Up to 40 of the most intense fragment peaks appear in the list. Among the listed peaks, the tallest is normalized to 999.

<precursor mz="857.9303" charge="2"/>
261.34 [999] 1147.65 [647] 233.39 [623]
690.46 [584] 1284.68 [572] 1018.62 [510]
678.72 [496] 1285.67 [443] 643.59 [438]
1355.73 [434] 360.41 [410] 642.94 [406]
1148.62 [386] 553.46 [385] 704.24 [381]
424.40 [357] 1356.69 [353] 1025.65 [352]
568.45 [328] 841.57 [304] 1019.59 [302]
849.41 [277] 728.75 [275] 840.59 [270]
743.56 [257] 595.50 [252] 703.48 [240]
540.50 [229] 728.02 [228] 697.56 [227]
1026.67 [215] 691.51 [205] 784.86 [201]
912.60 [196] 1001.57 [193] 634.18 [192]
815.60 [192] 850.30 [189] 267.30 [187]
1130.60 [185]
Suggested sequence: FLVAHETNIHENYK
Confidence: 0.99
Close rivals: none in contention
Modified residues: none; Measured neutral mass: 1713.846 Da
Peak labels:
m/z 424.40: y(3)+
m/z 553.46: y(4)+
m/z 690.46: y(5)+
m/z 1018.62: y(8)+
m/z 1147.65: y(9)+
m/z 1284.68: y(10)+
m/z 642.94: y(10)++
m/z 1355.73: y(11)+
m/z 678.72: y(11)++
m/z 728.02: y(12)++
m/z 261.34: b(2)+
m/z 360.41: b(3)+
m/z 568.45: b(5)+
m/z 697.56: b(6)+
m/z 912.60: b(8)+
m/z 1025.65: b(9)+
m/z 703.48: b(12)++
m/z 1001.57: y(8)-NH3+
m/z 1130.60: y(9)-NH3+
m/z 634.18: y(10)-H2O++
m/z 233.39: a(2)+
m/z 540.50: a(5)+
m/z 784.86: y(13)++ or b(13)++
m/z 691.51: y(5)+ iso1
m/z 1019.59: y(8)+ iso1
m/z 1026.67: b(9)+ iso1
m/z 1148.62: y(9)+ iso1
m/z 1285.67: y(10)+ iso1
m/z 1356.69: y(11)+ iso1

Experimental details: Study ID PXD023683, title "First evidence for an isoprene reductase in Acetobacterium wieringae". The sample: organism: enrichment culture (Acetobacterium wieringae and Comamonas sp.); material: cells; medium: H2/bicarbonate minimal medium; treatment: no isoprene; time: 10 days. The proteins were cleaved with trypsin. Precursors were fragmented using HCD; instrument: Orbitrap Fusion Lumos. The fragment scans are low resolution (about ±0.5 m/z).